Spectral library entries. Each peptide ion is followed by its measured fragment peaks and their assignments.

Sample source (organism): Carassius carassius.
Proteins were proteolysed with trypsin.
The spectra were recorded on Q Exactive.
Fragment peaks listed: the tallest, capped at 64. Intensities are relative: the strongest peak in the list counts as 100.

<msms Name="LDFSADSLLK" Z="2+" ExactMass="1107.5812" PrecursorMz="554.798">
<mzs>880.474 733.408 995.505 646.377 201.123 229.118 460.314 183.113 575.340 235.107 260.198 321.130 207.112 456.209 650.274 977.488 474.220 418.673 862.456 387.187 559.313 162.561 157.133 274.103 369.173 373.282 341.182 500.269 372.879 316.148 332.123 330.178 230.077 220.268 217.096 301.003</mzs>
<intensities>100 85 70 41 24 24 16 15 12 11 10 6 6 5 5 4 3 3 3 2 2 2 2 2 2 2 2 2 1 1 1 1 1 1 1 1</intensities>
<assignment>"y8" "y7" "y9" "y6" "a2" "b2" "y4" "" "y5" "FS internal" "y2" "" "FS-CO internal" "" "" "y9-H2O" "" "" "" "ADSL internal" "" "" "" "SAD internal" "" "y3" "" "" "" "DSL internal" "" "" "" "" "FS-H2O internal" ""</assignment>
</msms>
Estimated probability: 0.99

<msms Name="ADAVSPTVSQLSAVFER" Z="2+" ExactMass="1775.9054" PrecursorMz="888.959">
<mzs>1333.706 1036.546 1420.747 258.108 1135.600 708.369 650.244 821.452 162.552 418.699 451.229 949.504 546.858 329.182 345.139 175.118 650.142 311.175 321.130 614.335 268.129 359.025 274.102 504.877 463.447 420.768 187.071 258.146 440.498 312.158 230.112 173.129 206.382 157.766 208.846 169.523 167.301</mzs>
<intensities>100 64 61 17 16 15 14 12 9 7 7 7 6 5 5 4 4 4 4 4 4 4 4 3 3 3 3 3 3 3 2 2 2 2 2 2 2</intensities>
<assignment>"y12" "y9" "y13" "b3" "y10" "y6" "" "y7" "" "" "y3" "y8" "" "SQL internal" "" "y1" "" "" "" "" "" "" "" "" "" "" "b2" "AVS internal" "" "" "a3" "" "" "" "" "" ""</assignment>
</msms>
Estimated probability: 0.99

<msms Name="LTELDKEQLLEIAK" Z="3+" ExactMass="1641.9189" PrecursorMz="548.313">
<mzs>1529.826 1428.788 1410.779 1299.746 1186.666 943.541 215.138 187.144 218.149 573.356 765.918 1186.688 814.500 650.168 413.264 1047.549 197.128 231.097 330.178 152.107 1083.596 418.749 162.560 780.819 698.924 331.233 623.253 226.118 203.102 614.319 530.102 706.396 395.818 330.096 356.213 162.549 300.054 157.084 162.603 231.608 186.111</mzs>
<intensities>100 92 84 72 51 46 43 40 31 30 22 17 16 15 12 12 12 12 10 9 9 9 9 9 9 9 8 8 8 8 7 7 7 7 6 6 6 6 6 5 4</intensities>
<assignment>"y13" "y12" "y12-H2O" "y11" "y10" "y8" "b2" "a2" "y2" "y5" "" "" "y7" "" "" "" "b2-H2O" "TE internal" "" "" "" "" "" "" "" "y3" "" "" "TE-CO internal" "" "" "" "" "" "" "" "" "" "" "" ""</assignment>
</msms>
Estimated probability: 0.99

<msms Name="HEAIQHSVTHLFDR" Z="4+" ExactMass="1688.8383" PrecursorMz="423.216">
<mzs>1166.682 1149.670 437.214 550.297 648.360 776.456 391.233 1020.574 175.119 383.561 687.356 304.178 451.229 779.460 267.109 520.272 537.292 338.146 365.237 650.463 985.490 320.134 788.400 556.786 263.140 217.133 519.791 973.508 579.290 1111.559 556.287 492.271 974.499 394.706 519.331 547.050 644.317 547.284 239.114 789.424 418.801 468.253 245.128 521.266 162.621 611.801 358.678 290.145 294.182 559.809 393.185 501.314 249.098 418.959 221.103 373.747 357.665 418.242 475.251 484.236 605.287 439.846 233.165 453.260</mzs>
<intensities>100 45 33 25 21 20 18 15 12 12 11 11 9 9 8 8 7 7 7 6 6 6 6 5 5 5 4 4 4 4 3 3 3 3 3 3 3 2 2 2 2 2 2 2 2 2 2 2 2 2 2 2 2 2 2 2 2 2 2 2 2 2 2 2</intensities>
<assignment>"" "" "y3" "y4" "" "" "" "" "y1" "" "y5" "" "b4" "" "b2" "" "" "b3" "" "" "b9-H2O" "b3-H2O" "y6" "" "" "" "" "" "b5" "y9" "y9^2+" "" "y8" "y6^2+" "" "" "" "y9-H2O^2+" "a2" "" "" "" "" "" "" "y10-NH3^2+" "b6^2+" "y2" "" "" "b7-H2O^2+" "" "b2-H2O" "precursor-NH3^4+" "" "" "" "" "y12^3+" "" "" "" "" ""</assignment>
</msms>
Estimated probability: 0.99